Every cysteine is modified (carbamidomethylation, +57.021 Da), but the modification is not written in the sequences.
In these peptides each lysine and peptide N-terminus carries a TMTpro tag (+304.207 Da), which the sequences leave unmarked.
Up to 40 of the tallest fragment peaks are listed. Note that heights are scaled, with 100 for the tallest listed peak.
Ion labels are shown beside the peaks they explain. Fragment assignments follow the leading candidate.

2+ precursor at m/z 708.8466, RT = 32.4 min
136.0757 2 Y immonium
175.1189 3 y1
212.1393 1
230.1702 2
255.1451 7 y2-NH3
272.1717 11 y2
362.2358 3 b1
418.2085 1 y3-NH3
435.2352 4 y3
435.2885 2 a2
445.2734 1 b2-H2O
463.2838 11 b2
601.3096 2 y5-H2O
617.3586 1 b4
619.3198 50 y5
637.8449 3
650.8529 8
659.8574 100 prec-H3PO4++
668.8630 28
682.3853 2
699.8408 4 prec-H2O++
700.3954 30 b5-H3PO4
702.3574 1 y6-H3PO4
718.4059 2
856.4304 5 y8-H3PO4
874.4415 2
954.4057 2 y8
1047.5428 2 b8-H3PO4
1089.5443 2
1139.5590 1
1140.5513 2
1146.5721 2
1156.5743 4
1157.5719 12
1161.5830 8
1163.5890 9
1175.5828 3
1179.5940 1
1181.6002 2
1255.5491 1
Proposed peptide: GTPGT(+79.97)PSYPR 90%; else GTPGTPS(+79.97)YPR 10%
PTMs: phosphorylation on T5 | Chemical formula: C53[13C]7H95N14[15N]2O21P | Mass error: +1.1 ppm | Intensity explained: 72% | Source protein: Microtubule-associated protein 2 (MAP2, P11137) | Residues: 1615-1624 | Protein's organism: Homo sapiens | Precursor neutral mass: 1415.679 Da | Peptide ends: one end was not made by the enzyme | Order not shown by the fragments: P3-G4, P6-S7

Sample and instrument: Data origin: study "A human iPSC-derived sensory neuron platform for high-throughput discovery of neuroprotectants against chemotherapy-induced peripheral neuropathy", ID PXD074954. The sample derives from Homo sapiens. Sample details: run type: fraction series; extract: Fe-NTA phosphopeptide enrichment; fraction: 21. Cleavage enzyme: trypsin. Setup: Orbitrap Ascend, HCD.